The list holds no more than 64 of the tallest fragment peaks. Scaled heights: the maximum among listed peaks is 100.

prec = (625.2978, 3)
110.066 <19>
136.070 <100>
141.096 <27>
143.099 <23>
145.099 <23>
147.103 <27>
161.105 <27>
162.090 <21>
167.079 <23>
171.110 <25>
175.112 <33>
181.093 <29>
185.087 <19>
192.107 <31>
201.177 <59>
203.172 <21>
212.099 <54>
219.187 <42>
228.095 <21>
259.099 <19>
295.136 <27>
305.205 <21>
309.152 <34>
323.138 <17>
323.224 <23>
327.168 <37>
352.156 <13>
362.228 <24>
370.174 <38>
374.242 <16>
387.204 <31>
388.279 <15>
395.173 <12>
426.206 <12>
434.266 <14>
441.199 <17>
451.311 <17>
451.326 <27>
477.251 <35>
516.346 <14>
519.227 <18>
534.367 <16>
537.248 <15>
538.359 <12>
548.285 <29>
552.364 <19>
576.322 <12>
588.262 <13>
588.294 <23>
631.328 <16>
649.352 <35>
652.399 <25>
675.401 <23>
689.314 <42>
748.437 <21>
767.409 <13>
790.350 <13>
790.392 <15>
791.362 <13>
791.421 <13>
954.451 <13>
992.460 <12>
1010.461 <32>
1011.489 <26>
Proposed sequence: [Acetyl]-ANPTQPNVGYTTSNPDR
Confidence: good
Theoretical neutral mass: 1872.8602 Da
Mass error: +6.1 ppm
Explained intensity: 12%
Bond coverage: 5 of 16
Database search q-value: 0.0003
Species: Arachis hypogaea
Stretches of unproven order: A1-N2, P3-T4, Q5-V8, G9-T11, T12-N14, P15-R17
Marked peaks: b2 = 228.10, y3-NH3 = 370.17, y3 = 387.20, b4 = 426.21, y6 = 689.31, y9-H2O = 992.46, y9 = 1010.46

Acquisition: In terms of species, the sample is from Arachis hypogaea. Recorded for this sample: run type: fraction series; material: shell; extract: high-pH reversed-phase peptide fraction; itraq channels: mixed treatment conditions. Digestion protease: trypsin. The instrument used was TripleTOF 5600.